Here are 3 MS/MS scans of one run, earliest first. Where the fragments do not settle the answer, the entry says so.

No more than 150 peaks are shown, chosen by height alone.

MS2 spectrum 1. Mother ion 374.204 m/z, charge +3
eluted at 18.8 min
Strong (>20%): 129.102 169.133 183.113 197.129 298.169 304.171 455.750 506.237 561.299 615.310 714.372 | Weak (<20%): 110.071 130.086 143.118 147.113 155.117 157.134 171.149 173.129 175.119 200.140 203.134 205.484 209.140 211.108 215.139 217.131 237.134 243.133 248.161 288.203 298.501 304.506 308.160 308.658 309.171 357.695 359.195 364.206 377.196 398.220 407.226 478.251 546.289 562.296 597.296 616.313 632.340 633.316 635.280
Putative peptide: (pyro)-EVPVVHTETK, probability 0.75
Fragment assignments:
| m/z | ion |
|---|---|
| 183.113 | a2+ |
| 169.133 | int(VP-CO) |
| 304.171 | y8+++ |
| 129.102 | y1-H2O+ |
| 714.372 | y6+ |
| 455.750 | y8++ |
| 197.129 | int(VP) |
| 615.310 | y5+ |
| 248.161 | y2+ |
| 110.071 | Imm-H |
| 478.251 | y4+ |
| 147.113 | y1+ |
| 304.506 | y8+++ isotope |
| 308.160 | b3+ |
| 211.108 | b2+ |
| 357.695 | y6++ |
| 130.086 | y1-NH3+ |
| 407.226 | b4+ |
| 597.296 | y5-H2O+ |
| 359.195 | y3-H2O+ |
| 616.313 | y5+ isotope |
| 398.220 | y7-H2O++ |
| 209.140 | int(VH-CO) |
| 237.134 | int(VH) |

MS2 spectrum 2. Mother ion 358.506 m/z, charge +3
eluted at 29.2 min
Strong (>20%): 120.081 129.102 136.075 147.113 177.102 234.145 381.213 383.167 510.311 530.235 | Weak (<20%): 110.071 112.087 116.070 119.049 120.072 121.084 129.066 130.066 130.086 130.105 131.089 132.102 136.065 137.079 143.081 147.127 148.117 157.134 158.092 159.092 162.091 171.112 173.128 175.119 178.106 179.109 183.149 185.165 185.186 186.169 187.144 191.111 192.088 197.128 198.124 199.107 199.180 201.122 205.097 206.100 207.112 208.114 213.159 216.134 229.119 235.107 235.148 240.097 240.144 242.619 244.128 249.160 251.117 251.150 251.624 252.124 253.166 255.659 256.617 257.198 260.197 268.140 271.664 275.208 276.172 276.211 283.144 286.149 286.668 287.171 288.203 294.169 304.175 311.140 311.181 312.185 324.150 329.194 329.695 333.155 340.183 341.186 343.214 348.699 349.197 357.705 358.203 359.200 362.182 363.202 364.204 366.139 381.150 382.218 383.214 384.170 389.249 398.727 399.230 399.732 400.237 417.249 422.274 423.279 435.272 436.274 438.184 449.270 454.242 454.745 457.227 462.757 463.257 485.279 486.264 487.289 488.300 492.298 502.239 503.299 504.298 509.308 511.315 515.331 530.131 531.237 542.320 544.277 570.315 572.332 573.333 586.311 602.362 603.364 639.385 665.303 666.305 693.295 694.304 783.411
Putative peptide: E(-h2o)RDFYFSK, probability 0.55 or ERD(-h2o)FYFSK, probability 0.30
The site of the modification is ambiguous.
Fragment assignments (best match):
| m/z | ion |
|---|---|
| 136.075 | Imm-Y |
| 120.081 | Imm-F |
| 129.102 | y1-H2O+ |
| 383.167 | b3+ |
| 530.235 | b4+ |
| 234.145 | y2+ |
| 147.113 | y1+ |
| 381.213 | y3+ |
| 502.239 | a4+ |
| 130.086 | y1-NH3+ |
| 121.084 | Imm-F isotope |
| 531.237 | b4+ isotope |
| 216.134 | y2-H2O+ |
| 384.170 | b3+ isotope |
| 665.303 | a5+ |
| 137.079 | Imm-Y isotope |
| 207.112 | int(FS-CO) |
| 693.295 | b5+ |
| 130.105 | y1-H2O+ isotope |
| 382.218 | y3+ isotope |
| 268.140 | b2+ |
| 235.107 | int(FS) |
| 363.202 | y3-H2O+ |
| 148.117 | y1+ isotope |
| 544.277 | y4+ |
| 235.148 | y2+ isotope |
| 208.114 | int(FS-CO) isotope |
| 191.111 | y3++ |
| 256.617 | b4-H2O++ |
| 283.144 | int(FY-CO) |
| 112.087 | Imm-R-NH3 |
| 694.304 | b5+ isotope |
| 666.305 | a5+ isotope |
| 366.139 | b3-NH3+ |
| 131.089 | y1-NH3+ isotope |
| 192.088 | b3++ |
| 240.144 | a2+ |
| 364.204 | y3-H2O+ isotope |
| 311.140 | int(FY) |
| 251.117 | b2-NH3+ |

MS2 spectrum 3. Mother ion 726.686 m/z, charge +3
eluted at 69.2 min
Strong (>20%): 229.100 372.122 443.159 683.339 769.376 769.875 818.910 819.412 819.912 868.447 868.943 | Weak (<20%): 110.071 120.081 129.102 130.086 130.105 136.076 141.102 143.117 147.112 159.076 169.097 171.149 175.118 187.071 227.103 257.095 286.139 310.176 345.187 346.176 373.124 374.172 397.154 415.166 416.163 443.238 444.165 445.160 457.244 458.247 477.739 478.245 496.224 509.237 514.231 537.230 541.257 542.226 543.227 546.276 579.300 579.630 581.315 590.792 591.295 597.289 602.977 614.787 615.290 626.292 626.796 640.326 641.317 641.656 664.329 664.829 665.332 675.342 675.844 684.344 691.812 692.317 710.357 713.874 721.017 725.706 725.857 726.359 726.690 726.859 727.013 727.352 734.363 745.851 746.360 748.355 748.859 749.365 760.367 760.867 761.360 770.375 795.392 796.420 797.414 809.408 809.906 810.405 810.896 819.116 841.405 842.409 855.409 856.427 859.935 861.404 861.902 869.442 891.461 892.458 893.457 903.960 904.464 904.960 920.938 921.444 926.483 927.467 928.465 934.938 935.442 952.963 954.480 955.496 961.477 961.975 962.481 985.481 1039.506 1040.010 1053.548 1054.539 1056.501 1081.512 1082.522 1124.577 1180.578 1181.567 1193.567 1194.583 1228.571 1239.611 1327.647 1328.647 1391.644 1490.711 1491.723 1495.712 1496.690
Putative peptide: C(pyrocam)LDAVVSTRHEMLPEFYK, probability 0.75
Fragment assignments:
| m/z | ion |
|---|---|
| 818.910 | y13++ |
| 819.412 | y13++ isotope |
| 769.376 | y12++ |
| 443.159 | b4+ |
| 372.122 | b3+ |
| 868.447 | y14++ |
| 769.875 | y12++ isotope |
| 229.100 | a2+ |
| 683.339 | y5+ |
| 868.943 | y14++ isotope |
| 819.912 | y13++ 2nd isotope |
| 129.102 | y1-H2O+ |
| 257.095 | b2+ |
| 147.112 | y1+ |
| 415.166 | a4+ |
| 310.176 | y2+ |
| 542.226 | b5+ |
| 961.477 | y16++ |
| 136.076 | Imm-Y |
| 904.464 | y15++ isotope |
| 903.960 | y15++ |
| 120.081 | Imm-F |
| 869.442 | y14++ 2nd isotope |
| 457.244 | y3+ |
| 374.172 | int(EML) |
| 444.165 | b4+ isotope |
| 961.975 | y16++ isotope |
| 861.404 | b15++ |
| 691.812 | b12++ |
| 770.375 | y12++ 2nd isotope |
| 684.344 | y5+ isotope |
| 130.086 | y1-NH3+ |
| 810.405 | y13-NH3++ |
| 748.355 | b13++ |
| 796.420 | y6+ |
| 927.467 | y7+ |
| 692.317 | b12++ isotope |
| 861.902 | b15++ isotope |
| 373.124 | b3+ isotope |
| 641.317 | y16+++ |
| 227.103 | int(PE) |
| 626.292 | b11++ |
| 514.231 | a5+ |
| 675.342 | y10++ |
| 809.906 | y13-H2O++ |
| 110.071 | Imm-H |
| 748.859 | b13++ isotope |
| 1193.567 | y9+ |
| 1495.712 | b13+ |
| 935.442 | b16++ isotope |
| 985.481 | b9+ |
| 760.867 | y12-NH3++ |
| 1056.501 | y8+ |
| 602.977 | y15+++ |
| 760.367 | y12-H2O++ |
| 187.071 | int(DA) |
| 962.481 | y16++ 2nd isotope |
| 928.465 | y7+ isotope |
| 286.139 | int(DAV) |
| 159.076 | int(DA-CO) |
| 458.247 | y3+ isotope |
| 749.365 | b13++ 2nd isotope |
| 537.230 | int(PEFY) |
| 626.796 | b11++ isotope |
| 641.656 | y16+++ isotope |
| 952.963 | y16-NH3++ |
| 345.187 | int(STR) |
| 904.960 | y15++ 2nd isotope |
| 597.289 | y9++ |
| 934.938 | b16++ |
| 543.227 | b5+ isotope |
| 859.935 | y14-NH3++ |
| 675.844 | y10++ isotope |
| 130.105 | y1-H2O+ isotope |

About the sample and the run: The study covers Homo sapiens and Mus musculus. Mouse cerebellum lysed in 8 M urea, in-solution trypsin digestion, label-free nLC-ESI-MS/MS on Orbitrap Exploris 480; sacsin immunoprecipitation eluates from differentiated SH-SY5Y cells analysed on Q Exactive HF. Experimental condition: strain: C57BL/6; material: cerebellum; genotype: Sacs knockout; extract: whole tissue lysate (8 M urea); method: Orbitrap Exploris 480. Cleavage enzyme: trypsin. Fragmentation used: HCD.